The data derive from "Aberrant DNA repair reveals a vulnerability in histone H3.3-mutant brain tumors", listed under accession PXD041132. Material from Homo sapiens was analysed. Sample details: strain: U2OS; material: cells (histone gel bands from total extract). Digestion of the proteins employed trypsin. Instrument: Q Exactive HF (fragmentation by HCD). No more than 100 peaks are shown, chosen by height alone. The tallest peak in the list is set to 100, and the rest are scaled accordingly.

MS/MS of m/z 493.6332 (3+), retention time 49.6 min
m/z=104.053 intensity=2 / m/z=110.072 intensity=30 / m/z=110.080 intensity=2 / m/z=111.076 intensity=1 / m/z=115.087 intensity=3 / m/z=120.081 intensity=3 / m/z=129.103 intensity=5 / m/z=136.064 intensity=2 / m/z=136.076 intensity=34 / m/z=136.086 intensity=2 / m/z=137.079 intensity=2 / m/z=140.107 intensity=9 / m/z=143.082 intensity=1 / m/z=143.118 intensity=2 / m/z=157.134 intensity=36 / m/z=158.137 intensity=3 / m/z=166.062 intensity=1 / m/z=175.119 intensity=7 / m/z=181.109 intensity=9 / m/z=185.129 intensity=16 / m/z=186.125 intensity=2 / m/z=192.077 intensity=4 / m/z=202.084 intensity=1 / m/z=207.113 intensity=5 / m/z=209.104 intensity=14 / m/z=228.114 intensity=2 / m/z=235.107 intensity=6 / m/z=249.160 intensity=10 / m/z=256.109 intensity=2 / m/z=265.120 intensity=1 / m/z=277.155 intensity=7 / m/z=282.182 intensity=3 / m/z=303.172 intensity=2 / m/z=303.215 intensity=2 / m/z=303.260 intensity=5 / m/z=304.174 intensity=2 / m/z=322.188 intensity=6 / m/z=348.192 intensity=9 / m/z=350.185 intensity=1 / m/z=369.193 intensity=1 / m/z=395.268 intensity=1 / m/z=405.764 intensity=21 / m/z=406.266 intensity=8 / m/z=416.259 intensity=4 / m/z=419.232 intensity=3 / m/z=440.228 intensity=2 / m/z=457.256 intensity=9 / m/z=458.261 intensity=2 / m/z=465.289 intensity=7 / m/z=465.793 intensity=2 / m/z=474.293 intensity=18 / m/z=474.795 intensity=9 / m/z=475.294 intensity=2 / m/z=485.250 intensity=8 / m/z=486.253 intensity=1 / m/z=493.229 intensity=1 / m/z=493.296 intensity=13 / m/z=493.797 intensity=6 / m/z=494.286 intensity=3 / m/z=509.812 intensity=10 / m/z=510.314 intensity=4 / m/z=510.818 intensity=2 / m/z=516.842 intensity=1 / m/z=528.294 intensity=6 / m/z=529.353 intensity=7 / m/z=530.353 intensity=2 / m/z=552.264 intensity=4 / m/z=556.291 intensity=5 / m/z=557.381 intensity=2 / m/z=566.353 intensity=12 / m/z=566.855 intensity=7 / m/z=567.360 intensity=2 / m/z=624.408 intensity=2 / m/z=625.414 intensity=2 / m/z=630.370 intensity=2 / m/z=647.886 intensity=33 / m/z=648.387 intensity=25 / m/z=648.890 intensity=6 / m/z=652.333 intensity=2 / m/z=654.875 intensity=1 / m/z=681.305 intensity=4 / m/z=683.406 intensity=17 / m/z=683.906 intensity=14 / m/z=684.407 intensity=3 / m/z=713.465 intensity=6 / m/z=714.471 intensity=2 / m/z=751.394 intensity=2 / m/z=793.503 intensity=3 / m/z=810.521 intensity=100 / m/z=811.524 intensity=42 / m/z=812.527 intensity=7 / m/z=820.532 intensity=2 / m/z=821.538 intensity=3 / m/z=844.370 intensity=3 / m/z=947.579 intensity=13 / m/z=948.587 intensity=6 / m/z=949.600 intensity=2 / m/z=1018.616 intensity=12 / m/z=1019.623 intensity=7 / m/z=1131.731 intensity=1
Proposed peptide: LAYIAHPK(+56.03)LGK(+56.03)R, fairly high, 90%
Mods: propionylation on K8 and propionylation on K11 | Molecular formula: C70H115N19O16 | Precursor error: +0.6 ppm | Matched intensity: 79% | Cleavages seen: 9 of 11 | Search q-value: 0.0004 | From protein: Large ribosomal subunit protein eL29 (RPL29, P47914) | Protein positions: 96-107 | Species: Homo sapiens | Residues the ladder does not order: K8-L9, G10-K11
Fragment annotation: 110.072: imm. H, 111.076: imm. H+i, 136.076: imm. Y, 137.079: imm. Y+i, 157.134: a2, 158.137: a2+i, 175.119: y1, 181.109: internal AH-CO, 185.129: b2, 207.113: internal AY-CO, 209.104: internal AH, 235.107: internal AY, 249.160: internal YI-CO, 277.155: internal YI, 282.182: internal PK(+56.03), 322.188: internal IAH, 348.192: b3, 395.268: internal PK(+56.03)L, 405.764: y6^2, 406.266: y6^2+i, 416.259: y3, 419.232: internal AYIA, 474.293: y7^2, 474.795: y7^2+i, 475.294: y7^2+2i, 485.250: internal YIAH, 486.253: internal YIAH+i, 509.812: y8^2, 510.314: y8^2+i, 510.818: y8^2+2i, 566.353: y9^2, 566.855: y9^2+i, 567.360: y9^2+2i, 647.886: y10^2, 648.387: y10^2+i, 648.890: y10^2+2i, 683.406: y11^2, 683.906: y11^2+i, 684.407: y11^2+2i, 713.465: y5, 714.471: y5+i, 810.521: y6, 811.524: y6+i, 812.527: y6+2i, 947.579: y7, 948.587: y7+i, 1018.616: y8, 1019.623: y8+i